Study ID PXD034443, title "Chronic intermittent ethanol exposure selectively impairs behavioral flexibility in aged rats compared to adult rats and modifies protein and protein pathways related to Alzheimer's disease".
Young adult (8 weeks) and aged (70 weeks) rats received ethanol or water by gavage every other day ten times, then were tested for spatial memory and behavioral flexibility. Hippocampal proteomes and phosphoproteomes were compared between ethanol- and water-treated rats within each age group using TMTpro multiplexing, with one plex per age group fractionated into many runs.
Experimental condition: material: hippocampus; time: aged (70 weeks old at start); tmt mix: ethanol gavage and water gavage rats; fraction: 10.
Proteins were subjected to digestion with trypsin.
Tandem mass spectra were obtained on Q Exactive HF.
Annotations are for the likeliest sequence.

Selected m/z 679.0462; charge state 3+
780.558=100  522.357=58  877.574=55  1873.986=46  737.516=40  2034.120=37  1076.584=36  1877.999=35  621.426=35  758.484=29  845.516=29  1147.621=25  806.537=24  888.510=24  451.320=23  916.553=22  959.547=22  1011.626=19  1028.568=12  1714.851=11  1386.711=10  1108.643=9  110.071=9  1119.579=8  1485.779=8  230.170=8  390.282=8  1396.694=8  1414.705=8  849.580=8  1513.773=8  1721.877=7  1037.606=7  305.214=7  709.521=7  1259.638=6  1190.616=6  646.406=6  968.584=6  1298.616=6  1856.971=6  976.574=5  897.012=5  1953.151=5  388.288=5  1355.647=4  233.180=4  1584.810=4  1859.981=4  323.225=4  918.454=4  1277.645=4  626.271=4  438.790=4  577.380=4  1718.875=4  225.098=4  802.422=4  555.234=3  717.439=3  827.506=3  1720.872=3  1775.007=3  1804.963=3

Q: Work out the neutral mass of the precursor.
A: (m/z − 1.00728) × 3 = 2034.117 Da.

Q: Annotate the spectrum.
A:
y1 +K[+304.2071]	451.320
y2 +A	522.357
y3 +V	621.426
y4 +H	758.484
y5 +S	845.516
y6 +A	916.553
y7 +C[+57.0215]	1076.584
y8 +A	1147.621
y9 +C[+47.9847]	1298.616
b1 +[+304.2071]-K[+304.2071]	737.516
b2 +C[+47.9847]	888.510
b3 +A	959.547
b4 +C[+57.0215]	1119.579
b5 +A	1190.616
b6 +S	1277.645
b7 +H	1414.705
b8 +V	1513.773
b9 +A	1584.810
y5-H2O	827.506
b6-H2O	1259.638
b7-H2O	1396.694
a1	709.521
a7	1386.711
a8	1485.779
int(SH)	225.098
imm H	110.071
cleaved tag	305.214

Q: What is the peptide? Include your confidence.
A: [+304.2071]-K[+304.2071]C[+47.9847]AC[+57.0215]ASHVAK[+304.2071], 0.90